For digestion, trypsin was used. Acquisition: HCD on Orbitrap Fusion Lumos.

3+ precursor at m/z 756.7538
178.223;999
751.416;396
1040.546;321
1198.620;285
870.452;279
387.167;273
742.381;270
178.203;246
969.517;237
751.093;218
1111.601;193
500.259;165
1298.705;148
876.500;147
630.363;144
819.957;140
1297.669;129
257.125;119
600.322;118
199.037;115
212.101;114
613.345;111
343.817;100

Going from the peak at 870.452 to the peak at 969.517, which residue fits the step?
The residue matching the gap of 99.065 is valine (V), residue mass 99.068.

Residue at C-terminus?
K (lysine).

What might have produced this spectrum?
QQFLLK(gg)VVSAAVQAQHSATK
Match probability: 99%

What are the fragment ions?
- 742.381: y7
- 870.452: y8
- 969.517: y9
- 1040.546: y10
- 1111.601: y11
- 1198.620: y12
- 1297.669: y13
- 819.957: y15^2+
- 876.500: y16^2+
- 257.125: b2
- 630.363: b5
- 387.167: b3-NH3
- 500.259: b4-NH3
- 613.345: b5-NH3